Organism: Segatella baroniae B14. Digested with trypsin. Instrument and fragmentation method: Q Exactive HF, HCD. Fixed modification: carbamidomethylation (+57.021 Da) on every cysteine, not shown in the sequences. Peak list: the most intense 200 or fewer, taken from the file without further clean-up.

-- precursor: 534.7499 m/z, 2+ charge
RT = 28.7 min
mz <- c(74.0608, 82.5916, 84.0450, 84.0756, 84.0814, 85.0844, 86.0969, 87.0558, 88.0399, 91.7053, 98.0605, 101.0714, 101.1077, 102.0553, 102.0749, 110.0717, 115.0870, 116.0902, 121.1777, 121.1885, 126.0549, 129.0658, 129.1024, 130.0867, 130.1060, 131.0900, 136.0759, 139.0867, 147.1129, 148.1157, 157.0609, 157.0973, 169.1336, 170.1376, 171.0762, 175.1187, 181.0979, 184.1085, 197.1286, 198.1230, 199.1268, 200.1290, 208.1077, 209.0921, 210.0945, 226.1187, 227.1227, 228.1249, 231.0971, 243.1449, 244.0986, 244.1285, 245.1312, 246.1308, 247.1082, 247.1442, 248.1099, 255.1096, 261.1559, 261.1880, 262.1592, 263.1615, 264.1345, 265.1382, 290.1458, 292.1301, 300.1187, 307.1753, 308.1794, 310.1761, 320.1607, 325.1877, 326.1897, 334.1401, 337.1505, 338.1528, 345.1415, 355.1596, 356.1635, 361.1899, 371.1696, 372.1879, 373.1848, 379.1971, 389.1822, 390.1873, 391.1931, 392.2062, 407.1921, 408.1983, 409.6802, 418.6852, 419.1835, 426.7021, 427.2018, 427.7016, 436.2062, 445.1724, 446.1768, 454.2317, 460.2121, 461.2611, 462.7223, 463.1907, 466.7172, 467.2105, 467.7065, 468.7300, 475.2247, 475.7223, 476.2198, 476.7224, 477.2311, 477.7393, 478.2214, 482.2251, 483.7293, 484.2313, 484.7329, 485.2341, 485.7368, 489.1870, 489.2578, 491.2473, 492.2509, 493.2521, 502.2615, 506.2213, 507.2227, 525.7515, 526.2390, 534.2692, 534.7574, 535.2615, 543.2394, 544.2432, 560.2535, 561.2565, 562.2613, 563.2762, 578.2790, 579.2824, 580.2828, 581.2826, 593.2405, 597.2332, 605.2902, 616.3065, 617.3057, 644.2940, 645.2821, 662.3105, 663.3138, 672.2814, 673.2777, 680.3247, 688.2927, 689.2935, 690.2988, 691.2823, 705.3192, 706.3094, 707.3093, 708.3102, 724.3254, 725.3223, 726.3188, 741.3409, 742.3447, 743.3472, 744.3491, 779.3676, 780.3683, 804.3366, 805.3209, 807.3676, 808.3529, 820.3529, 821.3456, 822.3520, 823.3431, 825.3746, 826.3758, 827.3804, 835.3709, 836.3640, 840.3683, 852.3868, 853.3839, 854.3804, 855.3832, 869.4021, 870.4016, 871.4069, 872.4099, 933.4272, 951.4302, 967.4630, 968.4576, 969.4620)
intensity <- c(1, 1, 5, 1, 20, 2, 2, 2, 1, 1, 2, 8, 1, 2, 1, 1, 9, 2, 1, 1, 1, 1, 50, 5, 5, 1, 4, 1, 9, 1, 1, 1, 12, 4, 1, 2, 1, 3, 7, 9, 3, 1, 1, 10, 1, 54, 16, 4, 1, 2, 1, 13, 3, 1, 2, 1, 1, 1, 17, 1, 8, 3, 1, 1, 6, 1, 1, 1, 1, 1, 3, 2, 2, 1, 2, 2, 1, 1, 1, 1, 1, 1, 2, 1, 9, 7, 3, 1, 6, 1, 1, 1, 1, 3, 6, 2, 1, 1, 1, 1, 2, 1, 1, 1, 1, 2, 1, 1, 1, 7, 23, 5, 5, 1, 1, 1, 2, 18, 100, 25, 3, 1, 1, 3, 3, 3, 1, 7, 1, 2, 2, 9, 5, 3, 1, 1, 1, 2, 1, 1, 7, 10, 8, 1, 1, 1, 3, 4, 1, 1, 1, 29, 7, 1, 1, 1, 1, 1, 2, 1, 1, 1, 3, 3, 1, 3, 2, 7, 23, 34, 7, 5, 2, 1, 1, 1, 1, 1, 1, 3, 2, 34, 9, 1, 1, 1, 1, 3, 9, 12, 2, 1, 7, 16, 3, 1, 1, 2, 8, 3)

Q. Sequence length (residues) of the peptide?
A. It contains 9 residues.

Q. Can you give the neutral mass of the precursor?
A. In daltons, 1067.485, from (m/z − 1.00728) × 2.

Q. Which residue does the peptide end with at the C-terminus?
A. Arginine (R).

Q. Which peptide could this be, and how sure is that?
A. DKYGVSES[Formyl]R
Est. probability: 90%

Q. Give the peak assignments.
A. 175.1187 = y1, 290.1458 = y2, 419.1835 = y3, 506.2213 = y4, 605.2902 = y5, 662.3105 = y6, 825.3746 = y7, 244.1285 = b2, 407.1921 = b3, 563.2762 = b5, 644.2940 = y6-18, 645.2821 = y6-17, 807.3676 = y7-18, 808.3529 = y7-17, 468.7300 = y8-17(2+), 226.1187 = b2-18, 389.1822 = b3-18, 88.0399 = a1, 379.1971 = a3, 525.7515 = p-18(2+), 526.2390 = p-17(2+), 320.1607 = int. YGV, 84.0450 = Imm-E-18, 84.0814 = Imm-K-17, 101.1077 = Imm-K, 102.0553 = Imm-E, 136.0759 = Imm-Y, 85.0844 = Imm-K-17 iso1, 227.1227 = b2-18 iso1, 228.1249 = b2-18 iso2, 245.1312 = b2 iso1, 408.1983 = b3 iso1, 507.2227 = y4 iso1, 663.3138 = y6 iso1, 826.3758 = y7 iso1, 827.3804 = y7 iso2

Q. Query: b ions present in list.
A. b2, b3 and b5.

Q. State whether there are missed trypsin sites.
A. 1, after K2.